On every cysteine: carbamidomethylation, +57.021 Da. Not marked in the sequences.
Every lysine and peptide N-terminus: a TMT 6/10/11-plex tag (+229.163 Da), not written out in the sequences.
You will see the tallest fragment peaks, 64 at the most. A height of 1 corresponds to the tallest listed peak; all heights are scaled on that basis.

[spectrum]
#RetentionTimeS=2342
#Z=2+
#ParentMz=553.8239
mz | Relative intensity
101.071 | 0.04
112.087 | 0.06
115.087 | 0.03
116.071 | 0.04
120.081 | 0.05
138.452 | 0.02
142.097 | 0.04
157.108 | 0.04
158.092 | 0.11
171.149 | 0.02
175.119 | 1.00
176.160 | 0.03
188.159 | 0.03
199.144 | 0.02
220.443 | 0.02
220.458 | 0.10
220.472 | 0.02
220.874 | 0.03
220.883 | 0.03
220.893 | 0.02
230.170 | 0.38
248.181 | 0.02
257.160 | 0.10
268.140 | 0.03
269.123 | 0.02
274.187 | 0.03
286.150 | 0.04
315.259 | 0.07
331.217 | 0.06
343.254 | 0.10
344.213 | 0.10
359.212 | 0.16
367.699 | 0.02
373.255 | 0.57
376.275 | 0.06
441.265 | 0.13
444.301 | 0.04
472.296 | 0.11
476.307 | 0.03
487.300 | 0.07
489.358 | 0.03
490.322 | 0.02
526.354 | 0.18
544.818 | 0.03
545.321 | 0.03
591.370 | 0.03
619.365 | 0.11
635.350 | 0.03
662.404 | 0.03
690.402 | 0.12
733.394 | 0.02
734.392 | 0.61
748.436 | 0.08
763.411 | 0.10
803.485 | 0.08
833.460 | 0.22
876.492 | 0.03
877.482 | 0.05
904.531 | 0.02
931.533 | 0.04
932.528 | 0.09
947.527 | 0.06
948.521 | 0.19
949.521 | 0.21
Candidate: EIFDVVR - secure, 99%
Monoisotopic mass: 1105.6334 Da
Intensity explained: 63%
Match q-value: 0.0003
Observed mass: 1105.633 Da
Residues the ladder does not order: none
Interpreted peaks:
112.09,R-NH3 immonium
120.08,F immonium
157.11,y(1)-H2O
158.09,y(1)-NH3
171.15,VV-CO internal
175.12,y(1)
199.14,VV internal
230.17,whole tag
257.16,y(2)-NH3
274.19,y(2)
331.22,a(1)
359.21,b(1)
373.26,y(3)
444.30,a(2)
472.30,b(2)
544.82,p-H2O^2+
545.32,p-H2O^2+ isotope
591.37,a(3)
619.37,b(3)
635.35,y(5)
734.39,b(4)
748.44,y(6)
833.46,b(5)
904.53,a(6)
932.53,b(6)

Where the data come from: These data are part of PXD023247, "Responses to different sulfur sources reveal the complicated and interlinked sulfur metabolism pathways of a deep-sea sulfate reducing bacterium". The sample comes from Oceanidesulfovibrio marinus. Recorded for this sample: run type: fraction series; strain: CS1; material: cells. Protease: trypsin. MS instrument: Q Exactive Plus | fragmentation: HCD.